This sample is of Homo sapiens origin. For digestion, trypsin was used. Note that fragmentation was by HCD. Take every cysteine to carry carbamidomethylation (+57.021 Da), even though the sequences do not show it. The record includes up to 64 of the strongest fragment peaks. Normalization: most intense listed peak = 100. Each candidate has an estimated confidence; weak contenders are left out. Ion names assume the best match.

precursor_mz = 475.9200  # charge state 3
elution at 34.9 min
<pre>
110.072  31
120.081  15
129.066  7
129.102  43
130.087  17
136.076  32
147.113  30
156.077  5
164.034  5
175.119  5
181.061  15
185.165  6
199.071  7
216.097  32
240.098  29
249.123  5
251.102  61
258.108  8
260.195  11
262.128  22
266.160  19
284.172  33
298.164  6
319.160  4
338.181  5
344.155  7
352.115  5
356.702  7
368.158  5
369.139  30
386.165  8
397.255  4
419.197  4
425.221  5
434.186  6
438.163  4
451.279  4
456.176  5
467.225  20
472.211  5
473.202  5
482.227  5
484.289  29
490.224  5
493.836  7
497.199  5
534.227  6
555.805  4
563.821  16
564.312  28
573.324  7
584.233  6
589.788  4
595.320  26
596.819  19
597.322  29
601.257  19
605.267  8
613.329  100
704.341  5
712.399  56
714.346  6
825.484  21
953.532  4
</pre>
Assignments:
- 110.072: immonium H
- 129.102: y1-H2O
- 130.087: y1-NH3
- 147.113: y1
- 199.071: b2-NH3
- 216.097: b2
- 266.160: y2-H2O
- 284.172: y2
- 298.164: y5-H2O²⁺
- 338.181: SLH internal
- 344.155: b3
- 356.702: y6²⁺
- 397.255: y3
- 467.225: ESLH internal
- 472.211: b4
- 484.289: y4
- 595.320: y5-H2O
- 596.819: y10-NH3²⁺
- 597.322: y10-NH3²⁺ isotope
- 613.329: y5
- 712.399: y6
- 825.484: y7
- 953.532: y8
Leading candidate: SQQQQLVESLHK at M+1
Confidence in the match: likely, 75%
Alternatives: SQQQ(+0.98)QLVESLHK [long shot, 10%]
Either deamidation, or the instrument picked a heavier isotope.
Protein's organism: Homo sapiens